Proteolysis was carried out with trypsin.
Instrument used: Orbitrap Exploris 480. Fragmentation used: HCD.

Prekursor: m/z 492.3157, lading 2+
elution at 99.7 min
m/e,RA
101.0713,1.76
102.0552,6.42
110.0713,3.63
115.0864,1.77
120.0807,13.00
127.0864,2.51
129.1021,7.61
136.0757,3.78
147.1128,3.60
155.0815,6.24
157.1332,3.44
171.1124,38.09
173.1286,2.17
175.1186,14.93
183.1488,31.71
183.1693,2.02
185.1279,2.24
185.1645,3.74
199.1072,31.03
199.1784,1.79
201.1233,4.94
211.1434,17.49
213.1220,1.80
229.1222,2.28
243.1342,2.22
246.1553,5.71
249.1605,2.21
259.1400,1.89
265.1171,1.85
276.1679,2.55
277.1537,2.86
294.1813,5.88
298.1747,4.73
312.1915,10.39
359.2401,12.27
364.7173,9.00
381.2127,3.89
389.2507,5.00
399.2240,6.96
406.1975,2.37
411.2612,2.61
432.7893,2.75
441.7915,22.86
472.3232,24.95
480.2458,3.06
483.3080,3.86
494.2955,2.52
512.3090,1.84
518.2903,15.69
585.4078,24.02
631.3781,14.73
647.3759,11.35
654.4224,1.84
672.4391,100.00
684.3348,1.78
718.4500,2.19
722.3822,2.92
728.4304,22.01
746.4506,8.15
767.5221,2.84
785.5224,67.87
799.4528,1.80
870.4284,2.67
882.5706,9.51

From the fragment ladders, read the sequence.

The precursor's neutral mass is 982.617 Da, given m/z 492.3157 and charge 2+.

y series, read from the C-terminus, starting from water plus a proton (19.018):
y1 175.1186: +156.1008 = R
y2 246.1553: +71.0367 = A
y3 359.2401: +113.0848 = L/I
y4 472.3232: +113.0831 = L/I
y5 585.4078: +113.0846 = L/I
y6 672.4391: +87.0313 = S
y7 785.5224: +113.0833 = L/I
y8 882.5706: +97.0482 = P
Remainder from the last y ion to MH+: 101.05 = T

b series, reading in from the N-terminus, initial value a proton (1.007):
b2 199.1072: +198.0999 = a gap (could be P + T, in either order)
b3 312.1915: +113.0843 = L/I
b4 399.2240: +87.0325 = S
b5 512.3090: +113.0850 = L/I

The matching peptide is TPLSLLLAR; 982.618 Da is its calculated mass. Telling L from I takes more than these masses.

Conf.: 0.99
Identified fragments: y1 (175.1186), y2 (246.1553), y3 (359.2401), y4 (472.3232), y5 (585.4078), y6 (672.4391), y7 (785.5224), y8 (882.5706), y8(2+) (441.7915), b2 (199.1072), b3 (312.1915), b4 (399.2240), b5 (512.3090), y6-H2O (654.4224), y8-H2O(2+) (432.7893), b3-H2O (294.1813), b4-H2O (381.2127), b5-H2O (494.2955), a2 (171.1124), precursor-H2O(2+) (483.3080), int LA-CO (157.1332), int LS-CO (173.1286), int PL-CO (183.1488), int LA (185.1279), int LS (201.1233), int PL (211.1434), int PLS (298.1747), int PLSL (411.2612)
Likely also present: KLYIEVPLELTR (3+), giving y2 (276.1679), y3 (389.2507), y4 (518.2903), y5 (631.3781), b5 (647.3759), y6 (728.4304)